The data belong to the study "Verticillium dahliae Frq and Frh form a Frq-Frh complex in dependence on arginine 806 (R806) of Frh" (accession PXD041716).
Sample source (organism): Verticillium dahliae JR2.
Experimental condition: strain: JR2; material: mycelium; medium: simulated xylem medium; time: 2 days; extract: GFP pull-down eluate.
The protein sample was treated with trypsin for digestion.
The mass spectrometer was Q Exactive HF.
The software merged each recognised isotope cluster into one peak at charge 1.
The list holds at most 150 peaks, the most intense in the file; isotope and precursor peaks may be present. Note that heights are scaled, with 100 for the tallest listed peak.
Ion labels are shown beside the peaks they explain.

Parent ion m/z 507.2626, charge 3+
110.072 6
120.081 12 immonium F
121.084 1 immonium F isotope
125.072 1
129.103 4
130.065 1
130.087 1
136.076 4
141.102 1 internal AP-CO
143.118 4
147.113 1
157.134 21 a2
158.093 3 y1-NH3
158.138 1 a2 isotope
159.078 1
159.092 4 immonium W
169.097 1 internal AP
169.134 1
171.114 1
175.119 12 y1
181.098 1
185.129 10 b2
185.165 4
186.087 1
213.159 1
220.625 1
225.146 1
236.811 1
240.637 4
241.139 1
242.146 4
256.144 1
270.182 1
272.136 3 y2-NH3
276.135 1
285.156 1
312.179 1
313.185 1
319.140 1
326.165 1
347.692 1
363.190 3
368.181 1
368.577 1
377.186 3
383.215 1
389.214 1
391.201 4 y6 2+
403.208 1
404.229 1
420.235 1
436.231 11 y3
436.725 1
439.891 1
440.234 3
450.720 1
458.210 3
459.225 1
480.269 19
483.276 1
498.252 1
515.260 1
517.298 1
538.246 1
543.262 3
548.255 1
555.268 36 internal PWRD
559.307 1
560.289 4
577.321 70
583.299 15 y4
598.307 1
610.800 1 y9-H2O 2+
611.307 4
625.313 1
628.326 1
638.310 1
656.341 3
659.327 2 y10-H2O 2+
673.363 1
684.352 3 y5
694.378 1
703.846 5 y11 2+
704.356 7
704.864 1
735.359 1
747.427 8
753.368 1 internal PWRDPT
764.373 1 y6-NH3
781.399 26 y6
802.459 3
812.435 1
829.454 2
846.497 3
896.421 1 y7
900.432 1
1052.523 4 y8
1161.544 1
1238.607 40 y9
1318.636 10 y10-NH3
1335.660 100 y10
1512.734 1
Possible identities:
1. IAPWRDPTFFNR: 0.99
PTMs: none
Calculated mass: 1518.7732 Da
Precursor error: -4.7 ppm
Intensity explained: 60%
Backbone bonds with an ion: 10 of 11
Source protein: Argininosuccinate synthase (BJF96_g8571, A0A2J8D106)
Protein positions: 143-154
Organism: Verticillium dahliae
Measured neutral mass: 1518.766 Da
Cleavage: one end was not made by the enzyme